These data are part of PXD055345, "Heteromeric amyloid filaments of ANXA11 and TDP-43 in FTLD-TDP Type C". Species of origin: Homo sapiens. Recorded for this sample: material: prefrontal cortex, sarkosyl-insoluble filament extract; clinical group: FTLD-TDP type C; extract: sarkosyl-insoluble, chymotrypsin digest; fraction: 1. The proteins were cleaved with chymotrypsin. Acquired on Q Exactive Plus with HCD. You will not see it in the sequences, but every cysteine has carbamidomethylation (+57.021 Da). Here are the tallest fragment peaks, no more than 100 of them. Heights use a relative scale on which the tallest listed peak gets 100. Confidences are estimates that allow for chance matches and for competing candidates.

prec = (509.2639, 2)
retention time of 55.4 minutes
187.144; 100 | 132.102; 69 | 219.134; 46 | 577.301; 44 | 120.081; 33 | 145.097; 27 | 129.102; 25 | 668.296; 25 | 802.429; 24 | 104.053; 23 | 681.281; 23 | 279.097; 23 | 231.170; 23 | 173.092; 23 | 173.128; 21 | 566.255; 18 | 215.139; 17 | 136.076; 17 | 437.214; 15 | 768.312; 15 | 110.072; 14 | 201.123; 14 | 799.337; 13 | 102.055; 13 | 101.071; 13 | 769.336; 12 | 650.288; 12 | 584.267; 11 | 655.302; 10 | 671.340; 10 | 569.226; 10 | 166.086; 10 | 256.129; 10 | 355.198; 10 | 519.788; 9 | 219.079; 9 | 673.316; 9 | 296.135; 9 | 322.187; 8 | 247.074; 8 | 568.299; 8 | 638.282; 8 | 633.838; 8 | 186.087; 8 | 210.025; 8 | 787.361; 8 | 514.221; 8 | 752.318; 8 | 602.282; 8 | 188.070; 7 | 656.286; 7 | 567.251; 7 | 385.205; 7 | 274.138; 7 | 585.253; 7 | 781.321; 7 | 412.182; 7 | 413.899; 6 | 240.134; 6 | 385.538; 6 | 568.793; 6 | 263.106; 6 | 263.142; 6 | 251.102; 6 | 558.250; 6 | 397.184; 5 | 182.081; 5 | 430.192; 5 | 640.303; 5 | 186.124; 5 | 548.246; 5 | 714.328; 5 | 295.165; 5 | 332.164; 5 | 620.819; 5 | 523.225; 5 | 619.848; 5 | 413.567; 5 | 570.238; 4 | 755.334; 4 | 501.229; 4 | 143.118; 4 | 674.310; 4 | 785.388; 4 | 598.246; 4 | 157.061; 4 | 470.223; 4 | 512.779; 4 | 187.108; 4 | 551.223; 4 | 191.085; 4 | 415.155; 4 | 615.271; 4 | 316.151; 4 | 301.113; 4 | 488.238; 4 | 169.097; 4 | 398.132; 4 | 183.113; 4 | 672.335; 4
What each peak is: 132.102 y(1)+; 145.097 a(2)+; 231.170 y(2)+; 173.092 b(2)+; 769.336 b(8)-H2O+; 584.267 b(6)-H2O+; 655.302 b(7)-H2O+; 256.129 b(3)-H2O+; 355.198 b(4)-H2O+; 673.316 b(7)+; 787.361 b(8)+; 602.282 b(6)+; 656.286 b(7)-NH3+; 274.138 b(3)+; 585.253 b(6)-NH3+; 430.192 TVDN internal; 470.223 b(5)-H2O+; 415.155 DNAN internal; 316.151 TVD internal; 301.113 DNA internal; 488.238 b(5)+
Rank 1: TATVDNANVL
ID confidence: confident
Modifications: none
Intensity explained: 23%
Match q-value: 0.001
Measured neutral mass: 1016.513 Da
Order not fixed by the main ion series: T1-A2, V4-D5
Further peaks fit a co-eluting peptide: TGHTGDVMSL (2+), giving 219.134 y(2)+; 296.135 b(3)+; 397.184 b(4)+; 668.296 b(7)+; 799.337 b(8)+